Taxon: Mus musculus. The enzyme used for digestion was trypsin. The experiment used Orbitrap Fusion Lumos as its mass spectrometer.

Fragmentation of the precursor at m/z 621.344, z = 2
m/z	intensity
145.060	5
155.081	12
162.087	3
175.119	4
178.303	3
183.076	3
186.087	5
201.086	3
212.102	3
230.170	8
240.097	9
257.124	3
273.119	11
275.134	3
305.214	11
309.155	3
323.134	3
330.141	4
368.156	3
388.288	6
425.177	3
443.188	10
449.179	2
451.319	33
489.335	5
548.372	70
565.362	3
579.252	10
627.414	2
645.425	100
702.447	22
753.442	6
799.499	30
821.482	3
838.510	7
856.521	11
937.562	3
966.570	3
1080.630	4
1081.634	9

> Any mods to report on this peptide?
Yes, it has acetylation on the N-terminus and a TMTpro tag on K10.

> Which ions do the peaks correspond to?
145.060 = int(SG) | 155.081 = int(GP) | 183.076 = b2-H2O | 186.087 = int(GQ) | 201.086 = b2 | 212.102 = int(GPG) | 240.097 = b3-H2O | 273.119 = int(SGQ) | 305.214 = intact tag | 309.155 = int(GPGP) | 330.141 = int(SGQG) | 368.156 = b4-H2O | 425.177 = b5-H2O | 443.188 = b5 | 451.319 = y1 | 548.372 = y2 | 579.252 = b7-H2O | 627.414 = y3-H2O | 645.425 = y3 | 702.447 = y4 | 799.499 = y5 | 856.521 = y6

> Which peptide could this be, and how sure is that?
{"[+42.0106]-ASGQGPGPPK[+304.2071]": "secure, 99%"}

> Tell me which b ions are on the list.
b2 and b5.

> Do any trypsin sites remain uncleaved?
None were missed.

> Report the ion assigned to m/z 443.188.
The peak at m/z 443.188 is assigned to b5, which represents the first 5 residues (ASGQG), charge 1+.

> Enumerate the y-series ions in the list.
y1, y2, y3, y4, y5 and y6.